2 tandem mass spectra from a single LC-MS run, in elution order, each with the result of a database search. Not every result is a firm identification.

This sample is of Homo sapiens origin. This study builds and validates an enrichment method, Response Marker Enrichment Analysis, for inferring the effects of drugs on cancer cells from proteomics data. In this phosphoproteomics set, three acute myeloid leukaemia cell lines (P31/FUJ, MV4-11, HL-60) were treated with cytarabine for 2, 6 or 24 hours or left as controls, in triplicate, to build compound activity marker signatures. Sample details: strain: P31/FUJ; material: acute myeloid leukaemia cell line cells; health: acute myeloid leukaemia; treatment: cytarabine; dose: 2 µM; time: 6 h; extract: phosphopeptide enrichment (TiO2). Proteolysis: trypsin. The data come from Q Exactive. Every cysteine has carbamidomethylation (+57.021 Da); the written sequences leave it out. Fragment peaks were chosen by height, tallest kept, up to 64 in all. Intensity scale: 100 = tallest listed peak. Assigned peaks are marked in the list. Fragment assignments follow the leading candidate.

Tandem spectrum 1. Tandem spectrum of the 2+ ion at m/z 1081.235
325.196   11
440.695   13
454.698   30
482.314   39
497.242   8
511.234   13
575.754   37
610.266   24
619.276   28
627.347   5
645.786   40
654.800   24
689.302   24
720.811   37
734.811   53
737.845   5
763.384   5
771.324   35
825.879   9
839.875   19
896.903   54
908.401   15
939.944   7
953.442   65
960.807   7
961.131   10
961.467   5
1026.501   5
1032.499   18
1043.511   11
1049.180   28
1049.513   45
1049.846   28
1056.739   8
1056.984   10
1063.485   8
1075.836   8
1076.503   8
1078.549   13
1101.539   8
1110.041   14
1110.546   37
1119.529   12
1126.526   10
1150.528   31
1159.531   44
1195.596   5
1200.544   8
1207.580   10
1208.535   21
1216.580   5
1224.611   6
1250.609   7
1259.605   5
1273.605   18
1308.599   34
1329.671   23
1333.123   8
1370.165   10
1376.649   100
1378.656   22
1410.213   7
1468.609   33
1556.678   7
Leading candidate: not identified

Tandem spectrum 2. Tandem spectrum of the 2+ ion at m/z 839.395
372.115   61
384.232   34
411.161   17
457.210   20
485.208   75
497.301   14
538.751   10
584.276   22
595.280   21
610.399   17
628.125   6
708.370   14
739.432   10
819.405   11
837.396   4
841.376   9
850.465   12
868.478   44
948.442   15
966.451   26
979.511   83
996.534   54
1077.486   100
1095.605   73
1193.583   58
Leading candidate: no peptide assigned